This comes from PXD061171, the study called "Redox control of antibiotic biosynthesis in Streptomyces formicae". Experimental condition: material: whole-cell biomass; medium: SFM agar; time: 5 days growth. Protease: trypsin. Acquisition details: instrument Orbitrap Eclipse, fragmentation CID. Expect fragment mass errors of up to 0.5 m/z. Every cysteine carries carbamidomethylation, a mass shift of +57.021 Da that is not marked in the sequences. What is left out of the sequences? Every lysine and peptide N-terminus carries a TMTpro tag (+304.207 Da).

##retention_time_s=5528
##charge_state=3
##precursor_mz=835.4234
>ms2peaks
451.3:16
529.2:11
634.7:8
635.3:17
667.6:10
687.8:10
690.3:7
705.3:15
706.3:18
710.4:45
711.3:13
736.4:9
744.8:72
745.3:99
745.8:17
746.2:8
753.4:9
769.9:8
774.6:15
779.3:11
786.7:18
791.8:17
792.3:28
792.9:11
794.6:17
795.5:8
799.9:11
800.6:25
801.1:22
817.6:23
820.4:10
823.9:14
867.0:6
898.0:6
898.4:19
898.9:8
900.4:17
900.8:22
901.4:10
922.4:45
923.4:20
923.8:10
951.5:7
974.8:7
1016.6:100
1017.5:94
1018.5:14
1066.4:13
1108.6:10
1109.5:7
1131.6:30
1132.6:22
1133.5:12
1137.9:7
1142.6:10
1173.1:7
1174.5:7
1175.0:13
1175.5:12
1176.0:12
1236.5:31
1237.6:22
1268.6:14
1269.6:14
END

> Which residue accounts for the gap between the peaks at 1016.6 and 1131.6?
For a gap of 115.0, the match is aspartate (D), with residue mass 115.0.

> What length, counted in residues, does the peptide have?
19 amino acid residues.

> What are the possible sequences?
LYEPDWQHDPVDFLAAAGR
Match probability: 0.99

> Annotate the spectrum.
635.3 is y12++, 705.3 is y7+, 710.4 is b3+, 711.3 is b3+ isotope, 745.3 is b9++, 791.8 is y14++, 820.4 is y8+, 898.0 is y16++, 900.4 is b12++, 922.4 is b5+, 923.4 is b5+ isotope, 1016.6 is y10+, 1108.6 is b6+, 1109.5 is b6+ isotope, 1131.6 is y11+, 1132.6 is y11+ isotope, 1236.5 is b7+, 1237.6 is b7+ isotope, 1268.6 is y12+

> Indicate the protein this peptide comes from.
Enhanced serine sensitivity protein SseB (KY5_5627, A0A291QGT4), residues 154 to 172.

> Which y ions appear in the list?
y7, y8, y10, y11, y12, y14 and y16.